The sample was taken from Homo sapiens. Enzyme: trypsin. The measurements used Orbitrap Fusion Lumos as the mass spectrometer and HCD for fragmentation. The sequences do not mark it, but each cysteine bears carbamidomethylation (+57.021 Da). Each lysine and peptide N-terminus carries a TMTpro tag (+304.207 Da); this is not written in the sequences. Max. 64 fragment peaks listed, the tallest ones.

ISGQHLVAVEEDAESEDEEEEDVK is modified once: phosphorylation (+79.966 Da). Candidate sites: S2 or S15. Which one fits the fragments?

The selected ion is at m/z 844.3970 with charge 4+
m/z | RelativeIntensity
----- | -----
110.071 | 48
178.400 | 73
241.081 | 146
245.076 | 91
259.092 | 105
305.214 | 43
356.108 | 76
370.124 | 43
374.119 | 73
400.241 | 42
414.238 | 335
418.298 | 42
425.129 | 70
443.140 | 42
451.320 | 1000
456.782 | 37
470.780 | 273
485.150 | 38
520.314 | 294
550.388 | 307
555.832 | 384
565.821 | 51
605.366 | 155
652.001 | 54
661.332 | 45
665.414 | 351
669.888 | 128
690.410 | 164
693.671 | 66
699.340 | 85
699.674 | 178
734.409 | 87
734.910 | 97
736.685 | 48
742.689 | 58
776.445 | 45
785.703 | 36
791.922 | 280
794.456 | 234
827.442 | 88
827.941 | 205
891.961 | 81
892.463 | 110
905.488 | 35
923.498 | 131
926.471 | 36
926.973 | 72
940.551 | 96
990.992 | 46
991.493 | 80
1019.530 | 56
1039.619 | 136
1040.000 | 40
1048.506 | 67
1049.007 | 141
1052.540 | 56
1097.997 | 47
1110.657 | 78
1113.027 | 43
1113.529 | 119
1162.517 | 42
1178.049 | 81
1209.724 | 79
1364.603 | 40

Position of the modification: S15. Written out: ISGQHLVAVEEDAES[Phospho]EDEEEEDVK. b(5)++ at 414.238, b(7)++ at 520.314 and b(8)++ at 555.832 can be matched with the modification on S15, but not with it on S2.

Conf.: high
Peak assignments:
Imm-H 110.07
EE-H2O internal 241.08
ED internal 245.08
EE internal 259.09
intact tag 305.21
EED-H2O internal 356.11
EED internal 374.12
b(5)++ 414.24
b(1) 418.30
y(1) 451.32
b(6)++ 470.78
b(7)++ 520.31
y(2) 550.39
b(8)++ 555.83
b(9)++ 605.37
y(3) 665.41
b(10)++ 669.89
b(4) 690.41
b(11)++ 734.41
b(11)++ isotope 734.91
y(4)-H2O 776.45
b(12)++ 791.92
y(4) 794.46
b(13)++ 827.44
b(14)++ 891.96
b(14)++ isotope 892.46
y(5)-H2O 905.49
y(5) 923.50
b(15)-H3PO4++ 926.47
b(15)-H3PO4++ isotope 926.97
b(6) 940.55
b(16)-H3PO4++ 990.99
b(16)-H3PO4++ isotope 991.49
b(7) 1039.62
b(17)-H3PO4++ 1048.51
b(17)-H3PO4++ isotope 1049.01
y(6) 1052.54
b(8) 1110.66
b(18)-H3PO4++ 1113.03
b(9) 1209.72